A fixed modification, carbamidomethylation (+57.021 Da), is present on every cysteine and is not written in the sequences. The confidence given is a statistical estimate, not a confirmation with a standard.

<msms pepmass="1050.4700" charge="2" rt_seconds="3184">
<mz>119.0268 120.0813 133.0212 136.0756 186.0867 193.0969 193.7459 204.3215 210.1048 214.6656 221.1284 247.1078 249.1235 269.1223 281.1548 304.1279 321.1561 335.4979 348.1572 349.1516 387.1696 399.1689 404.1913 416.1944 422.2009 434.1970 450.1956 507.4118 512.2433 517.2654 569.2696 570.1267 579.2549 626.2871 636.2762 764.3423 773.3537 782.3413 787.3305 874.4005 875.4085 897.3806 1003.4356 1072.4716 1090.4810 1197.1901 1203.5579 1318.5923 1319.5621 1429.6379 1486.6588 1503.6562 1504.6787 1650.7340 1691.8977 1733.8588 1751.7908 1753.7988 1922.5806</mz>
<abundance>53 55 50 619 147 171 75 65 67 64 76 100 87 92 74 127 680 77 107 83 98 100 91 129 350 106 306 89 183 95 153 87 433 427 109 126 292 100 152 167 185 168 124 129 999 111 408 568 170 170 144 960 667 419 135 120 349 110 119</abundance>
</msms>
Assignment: GAGYTFGQDISETFNHAN(deam)GL
Estimated confidence: 99%
Mods: deamidation on N18
Molecular formula: C92H130N24O33
Mass error: +1.1 ppm
Cleavages seen: 12 of 19
Order not shown by the fragments: G1-G3, G7-Q8, H16-L20
Fragment assignments:
m/z 512.2433: y5
m/z 626.2871: y6 +N
m/z 773.3537: y7 +F
m/z 874.4005: y8 +T
m/z 1003.4356: y9 +E
m/z 1090.4810: y10 +S
m/z 1203.5579: y11 +I
m/z 1318.5923: y12 +D
m/z 1503.6562: y14 +GQ
m/z 1650.7340: y15 +F
m/z 1751.7908: y16 +T
m/z 186.0867: b3 +GAG
m/z 349.1516: b4 +Y
m/z 450.1956: b5 +T
m/z 782.3413: b8 +FGQ
m/z 897.3806: b9 +D
m/z 1072.4716: y10-H2O
m/z 1486.6588: y14-NH3
m/z 579.2549: b6-H2O
m/z 636.2762: b7-H2O
m/z 764.3423: b8-H2O
m/z 321.1561: a4
m/z 422.2009: a5
m/z 221.1284: internal TF-CO
m/z 249.1235: internal TF
m/z 120.0813: imm F
m/z 136.0756: imm Y
m/z 875.4085: y8 iso1

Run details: The specimen is from Homo sapiens. Fragmentation = HCD.